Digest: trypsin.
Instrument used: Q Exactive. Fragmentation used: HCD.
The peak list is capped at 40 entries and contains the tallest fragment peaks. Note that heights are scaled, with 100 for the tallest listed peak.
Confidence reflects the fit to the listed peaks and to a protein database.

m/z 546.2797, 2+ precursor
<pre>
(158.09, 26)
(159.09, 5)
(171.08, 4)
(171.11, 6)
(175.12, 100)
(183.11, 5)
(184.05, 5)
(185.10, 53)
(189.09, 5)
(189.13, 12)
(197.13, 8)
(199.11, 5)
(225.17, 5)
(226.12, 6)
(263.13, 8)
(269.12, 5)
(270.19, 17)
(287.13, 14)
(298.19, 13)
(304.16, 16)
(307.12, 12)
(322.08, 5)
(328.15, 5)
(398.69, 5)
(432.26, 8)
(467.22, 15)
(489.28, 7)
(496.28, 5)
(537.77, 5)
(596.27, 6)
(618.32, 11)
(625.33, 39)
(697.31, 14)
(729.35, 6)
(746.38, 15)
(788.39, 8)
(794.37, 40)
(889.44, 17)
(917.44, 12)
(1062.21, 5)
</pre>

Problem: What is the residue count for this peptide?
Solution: Length: 8 residues.

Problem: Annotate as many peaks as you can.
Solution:
158.09,y_1-NH3
171.11,internal-PT-CO
175.12,y_1
185.10,b_1
199.11,internal-PT
270.19,a_2
287.13,y_2-NH3
298.19,b_2
304.16,y_2
328.15,internal-PTE
467.22,y_3
496.28,b_4
596.27,y_4
625.33,b_5
697.31,y_5
788.39,b_6
794.37,y_6
889.44,y_7-H2O
917.44,b_7

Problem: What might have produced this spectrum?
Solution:
1) [Formyl]-RLPTEYER (90%)